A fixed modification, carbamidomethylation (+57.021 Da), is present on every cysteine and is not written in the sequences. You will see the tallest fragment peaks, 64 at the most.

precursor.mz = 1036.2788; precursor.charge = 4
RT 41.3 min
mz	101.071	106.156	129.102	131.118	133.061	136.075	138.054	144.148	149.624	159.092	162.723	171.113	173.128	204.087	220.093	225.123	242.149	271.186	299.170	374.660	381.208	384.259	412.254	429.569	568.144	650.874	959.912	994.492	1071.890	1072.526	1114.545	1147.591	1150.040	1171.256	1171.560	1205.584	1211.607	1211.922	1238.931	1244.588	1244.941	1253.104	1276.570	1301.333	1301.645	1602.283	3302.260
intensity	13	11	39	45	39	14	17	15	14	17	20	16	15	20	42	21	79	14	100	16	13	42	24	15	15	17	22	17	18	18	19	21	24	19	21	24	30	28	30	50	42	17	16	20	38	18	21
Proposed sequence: LQGIVSWGSGCAQKNKPGVYTKVCNYVSWIKQTIASN
Match probability: 60%
Precursor neutral mass: 4141.086 Da
What each peak is: imm(Q) (101.071), y1 (133.061), imm(Y) (136.075), imm(W) (159.092), y2 (220.093), b2-NH3 (225.123), b2 (242.149), b3 (299.170), y7 2+ (381.208), a4 (384.259), b4 (412.254), y10 (1147.591), b24-NH3 2+ (1301.645)

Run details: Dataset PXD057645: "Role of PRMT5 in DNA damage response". Organism(s): Homo sapiens. Experimental condition: treatment: untreated. The proteins underwent trypsin digestion. MS2 spectra: HCD, acquired on Orbitrap Exploris 240.